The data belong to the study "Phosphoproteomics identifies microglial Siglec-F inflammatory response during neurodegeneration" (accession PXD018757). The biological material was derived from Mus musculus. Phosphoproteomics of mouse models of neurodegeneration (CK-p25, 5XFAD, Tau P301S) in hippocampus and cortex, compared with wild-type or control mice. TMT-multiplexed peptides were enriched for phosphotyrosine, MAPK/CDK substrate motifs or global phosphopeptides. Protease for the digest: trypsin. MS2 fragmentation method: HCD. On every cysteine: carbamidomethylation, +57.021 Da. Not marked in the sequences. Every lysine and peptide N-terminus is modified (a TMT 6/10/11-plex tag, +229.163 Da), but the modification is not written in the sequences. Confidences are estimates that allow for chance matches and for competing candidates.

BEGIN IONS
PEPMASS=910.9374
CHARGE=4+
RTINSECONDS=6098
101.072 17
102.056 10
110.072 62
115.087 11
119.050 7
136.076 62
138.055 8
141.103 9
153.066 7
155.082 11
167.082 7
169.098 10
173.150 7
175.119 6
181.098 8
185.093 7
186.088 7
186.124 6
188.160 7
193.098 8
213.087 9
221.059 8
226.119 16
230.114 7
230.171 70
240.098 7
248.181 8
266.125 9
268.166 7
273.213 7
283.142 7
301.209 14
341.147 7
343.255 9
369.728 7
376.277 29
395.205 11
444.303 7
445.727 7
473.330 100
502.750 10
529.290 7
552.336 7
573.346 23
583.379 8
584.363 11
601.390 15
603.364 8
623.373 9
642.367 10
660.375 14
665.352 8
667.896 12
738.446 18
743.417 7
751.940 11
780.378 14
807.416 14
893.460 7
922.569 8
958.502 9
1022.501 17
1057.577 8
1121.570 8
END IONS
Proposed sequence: LTESM(+15.99)TNVLEGDS(+79.97)M(+15.99)DQDVESPVAIHQPK, likely, 75%; LTESM(+15.99)TNVLEGDSM(+15.99)DQDVES(+79.97)PVAIHQPK, unlikely, 15%; LTESM(+15.99)T(+79.97)NVLEGDSM(+15.99)DQDVESPVAIHQPK, unlikely, 5%
The doubt is over which residue is modified.
Organism: Mus musculus
Assignments for the leading candidate:
y1: 376.277
y2: 473.330
y3: 601.390
y4: 738.446
y4(2+): 369.728
y6: 922.569
y9(2+): 603.364
b1: 343.255
b2: 444.303
b3: 573.346
b4: 660.375
b5: 807.416
b7: 1022.501
b8: 1121.570
y3-H2O: 583.379
y3-NH3: 584.363
b4-H2O: 642.367
b5-CH4SO: 743.417
b7-CH4SO: 958.502
b8-CH4SO: 1057.577
internal SP-H2O: 167.082
internal SP: 185.093
internal QP: 226.119
internal HQ: 266.125
internal PVA: 268.166
immonium Q: 101.072
immonium E: 102.056
immonium H: 110.072
intact tag: 230.171